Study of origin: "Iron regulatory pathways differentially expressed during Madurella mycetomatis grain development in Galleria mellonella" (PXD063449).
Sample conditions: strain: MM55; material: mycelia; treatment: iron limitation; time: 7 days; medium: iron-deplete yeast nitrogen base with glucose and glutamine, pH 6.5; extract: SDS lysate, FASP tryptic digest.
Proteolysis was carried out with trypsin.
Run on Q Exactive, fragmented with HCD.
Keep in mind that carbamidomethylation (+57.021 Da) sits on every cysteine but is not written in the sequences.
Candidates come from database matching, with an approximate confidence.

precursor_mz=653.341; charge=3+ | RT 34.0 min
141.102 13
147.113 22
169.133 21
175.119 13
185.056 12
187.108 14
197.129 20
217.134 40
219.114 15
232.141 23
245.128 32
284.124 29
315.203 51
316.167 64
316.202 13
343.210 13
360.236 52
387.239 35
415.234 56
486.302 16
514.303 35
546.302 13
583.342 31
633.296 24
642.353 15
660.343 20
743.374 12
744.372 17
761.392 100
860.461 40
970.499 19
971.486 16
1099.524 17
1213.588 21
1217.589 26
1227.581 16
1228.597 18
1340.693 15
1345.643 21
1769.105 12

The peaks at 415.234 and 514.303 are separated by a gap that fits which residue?
The distance between the peaks is 99.069, which fits the residue mass of valine (V), 99.068.

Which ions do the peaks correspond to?
y1 (147.113), a2 (169.133), b2 (197.129), PF-CO internal (217.134), FA internal (219.114), PF internal (245.128), PFA internal (316.167), a3 (316.202), y3-NH3 (343.210), y3 (360.236), a4 (387.239), b4 (415.234), b5 (514.303), y5 (546.302), y6 (660.343), y7-H2O (743.374), y7-NH3 (744.372), y7 (761.392), y8 (860.461), y9-H2O (971.486), y11 (1217.589), y13 (1345.643)

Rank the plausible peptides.
VPFAVVGANNEVTNADGRK (very strong)

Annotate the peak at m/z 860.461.
The ion at m/z 860.461 is y8, corresponding to the last 8 residues (VTNADGRK), charge 1+.

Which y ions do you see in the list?
y1, y3, y5, y6, y7, y8, y11 and y13.

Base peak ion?
Peak at m/z 761.392, assigned y7: the last 7 residues (TNADGRK), charge 1+.